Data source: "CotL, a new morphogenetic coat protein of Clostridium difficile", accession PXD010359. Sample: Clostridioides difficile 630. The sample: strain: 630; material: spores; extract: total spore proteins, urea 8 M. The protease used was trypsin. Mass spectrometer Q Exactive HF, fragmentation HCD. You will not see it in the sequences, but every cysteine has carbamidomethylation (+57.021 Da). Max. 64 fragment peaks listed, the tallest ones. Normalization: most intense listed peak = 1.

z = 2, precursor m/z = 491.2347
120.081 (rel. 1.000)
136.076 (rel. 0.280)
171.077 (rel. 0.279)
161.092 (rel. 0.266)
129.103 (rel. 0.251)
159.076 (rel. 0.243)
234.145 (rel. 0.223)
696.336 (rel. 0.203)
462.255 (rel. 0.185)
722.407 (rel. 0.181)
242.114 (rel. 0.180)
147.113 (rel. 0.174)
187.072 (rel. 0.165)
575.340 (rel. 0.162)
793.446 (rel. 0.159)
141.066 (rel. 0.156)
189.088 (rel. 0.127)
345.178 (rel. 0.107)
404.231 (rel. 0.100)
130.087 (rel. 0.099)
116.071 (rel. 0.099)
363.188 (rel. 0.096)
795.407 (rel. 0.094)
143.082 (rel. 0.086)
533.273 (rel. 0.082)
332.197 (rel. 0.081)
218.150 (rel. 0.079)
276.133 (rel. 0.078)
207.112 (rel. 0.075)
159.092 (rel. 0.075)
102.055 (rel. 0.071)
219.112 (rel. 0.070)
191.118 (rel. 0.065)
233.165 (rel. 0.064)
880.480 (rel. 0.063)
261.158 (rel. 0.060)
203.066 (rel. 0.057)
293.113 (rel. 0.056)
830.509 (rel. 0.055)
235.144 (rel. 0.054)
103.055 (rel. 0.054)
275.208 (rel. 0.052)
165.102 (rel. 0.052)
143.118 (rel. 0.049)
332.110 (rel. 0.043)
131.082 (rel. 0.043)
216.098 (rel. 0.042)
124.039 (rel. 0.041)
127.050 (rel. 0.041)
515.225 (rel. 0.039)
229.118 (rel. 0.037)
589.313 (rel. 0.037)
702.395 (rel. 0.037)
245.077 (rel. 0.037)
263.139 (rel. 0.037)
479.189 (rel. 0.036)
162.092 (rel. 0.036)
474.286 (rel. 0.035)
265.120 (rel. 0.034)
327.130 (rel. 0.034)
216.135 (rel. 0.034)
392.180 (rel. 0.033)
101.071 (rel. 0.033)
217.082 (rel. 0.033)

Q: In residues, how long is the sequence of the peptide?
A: 8 residues.

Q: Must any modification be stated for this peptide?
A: Negative.

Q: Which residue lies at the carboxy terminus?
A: K, that is, lysine.

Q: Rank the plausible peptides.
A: GEVYEWAK (90%)

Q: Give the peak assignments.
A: immonium Y = 136.08; y1-18 = 129.10; a2 = 159.08; y5 = 696.34; y1 = 147.11; b2 = 187.07; y3 = 404.23; y1-17 = 130.09; y6 = 795.41; y4 = 533.27; y2 = 218.15; immonium W = 159.09; immonium E = 102.06; internal EVY = 392.18

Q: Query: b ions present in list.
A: b2.

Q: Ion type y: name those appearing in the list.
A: y1, y2, y3, y4, y5 and y6.